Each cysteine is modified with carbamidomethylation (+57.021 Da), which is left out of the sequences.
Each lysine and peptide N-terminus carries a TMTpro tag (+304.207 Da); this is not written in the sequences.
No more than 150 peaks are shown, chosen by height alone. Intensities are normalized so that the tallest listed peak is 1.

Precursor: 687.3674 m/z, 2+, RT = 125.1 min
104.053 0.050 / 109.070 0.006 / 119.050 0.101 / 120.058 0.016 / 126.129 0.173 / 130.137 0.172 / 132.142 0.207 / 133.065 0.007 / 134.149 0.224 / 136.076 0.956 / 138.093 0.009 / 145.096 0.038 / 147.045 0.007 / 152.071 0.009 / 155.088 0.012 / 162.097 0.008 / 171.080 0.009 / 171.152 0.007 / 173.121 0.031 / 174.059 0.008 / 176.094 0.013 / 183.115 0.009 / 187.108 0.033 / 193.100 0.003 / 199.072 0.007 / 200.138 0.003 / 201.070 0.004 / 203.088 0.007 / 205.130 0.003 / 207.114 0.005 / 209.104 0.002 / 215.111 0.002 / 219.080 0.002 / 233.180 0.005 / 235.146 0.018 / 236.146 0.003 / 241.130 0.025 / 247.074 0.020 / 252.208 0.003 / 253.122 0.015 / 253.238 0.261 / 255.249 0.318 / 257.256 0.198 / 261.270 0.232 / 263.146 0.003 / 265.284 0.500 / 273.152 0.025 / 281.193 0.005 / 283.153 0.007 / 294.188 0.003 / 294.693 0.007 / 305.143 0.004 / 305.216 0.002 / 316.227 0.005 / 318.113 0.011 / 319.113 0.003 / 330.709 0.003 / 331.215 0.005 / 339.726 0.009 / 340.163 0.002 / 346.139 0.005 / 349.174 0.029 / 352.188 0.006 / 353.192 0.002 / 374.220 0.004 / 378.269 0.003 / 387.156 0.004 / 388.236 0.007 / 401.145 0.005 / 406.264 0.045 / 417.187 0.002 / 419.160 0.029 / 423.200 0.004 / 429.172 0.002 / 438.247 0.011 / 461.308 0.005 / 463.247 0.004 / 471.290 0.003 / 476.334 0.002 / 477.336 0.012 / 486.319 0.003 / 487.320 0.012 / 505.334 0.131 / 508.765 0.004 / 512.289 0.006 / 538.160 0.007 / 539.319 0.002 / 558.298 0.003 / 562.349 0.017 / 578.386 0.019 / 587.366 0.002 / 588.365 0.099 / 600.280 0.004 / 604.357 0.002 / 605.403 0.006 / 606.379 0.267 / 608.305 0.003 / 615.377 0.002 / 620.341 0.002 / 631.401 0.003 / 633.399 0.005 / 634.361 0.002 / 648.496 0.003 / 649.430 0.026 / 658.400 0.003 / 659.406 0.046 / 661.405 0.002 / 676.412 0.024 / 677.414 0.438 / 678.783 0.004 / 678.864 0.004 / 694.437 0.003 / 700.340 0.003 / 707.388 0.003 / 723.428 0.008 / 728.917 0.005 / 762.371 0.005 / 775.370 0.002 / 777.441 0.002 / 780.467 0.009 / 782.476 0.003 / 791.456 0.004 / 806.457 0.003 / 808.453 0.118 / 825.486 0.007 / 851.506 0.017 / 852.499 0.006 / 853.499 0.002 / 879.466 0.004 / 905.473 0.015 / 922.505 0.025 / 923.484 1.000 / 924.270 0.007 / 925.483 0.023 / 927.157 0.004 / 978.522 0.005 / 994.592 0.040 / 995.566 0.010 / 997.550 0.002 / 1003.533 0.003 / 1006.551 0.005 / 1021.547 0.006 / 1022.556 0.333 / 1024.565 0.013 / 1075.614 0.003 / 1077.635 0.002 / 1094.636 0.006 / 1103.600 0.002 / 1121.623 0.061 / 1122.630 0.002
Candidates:
1. TVTAMDVVYA, probability 99%
PTMs: only the fixed ones
Calculated mass: 1372.7233 Da
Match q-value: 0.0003
Precursor neutral mass: 1372.720 Da
Specificity: one end was not made by the enzyme
Order not fixed by the main ion series: Y9-A10
What each peak is: 104.053 Imm-M | 126.129 tag reporter | 130.137 tag reporter | 132.142 tag reporter | 134.149 tag reporter | 136.076 Imm-Y | 219.080 MD-CO internal | 247.074 MD internal | 253.122 y2 | 305.216 tag ion | 318.113 AMD internal | 319.113 AMD internal+i | 352.188 y3 | 353.192 y3+i | 378.269 a1 | 406.264 b1 | 419.160 TAMD internal | 477.336 a2 | 487.320 b2-H2O | 505.334 b2 | 578.386 a3 | 588.365 b3-H2O | 606.379 b3 | 659.406 b4-H2O | 677.414 b4 | 678.864 p-NH3^2 | 780.467 a5 | 808.453 b5 | 905.473 b6-H2O | 923.484 b6 | 1022.556 b7 | 1103.600 b8-H2O | 1121.623 b8 | 1122.630 b8+i

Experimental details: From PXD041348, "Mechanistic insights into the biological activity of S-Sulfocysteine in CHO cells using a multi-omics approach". This sample is of Cricetulus griseus origin. Conditions of this sample: run type: fraction series; strain: CHO-K1 GS; material: cells; extract: tryptic peptides, high pH reversed-phase fraction; fraction: fraction 2. Digestion enzyme: trypsin. Source instrument: timsTOF Pro.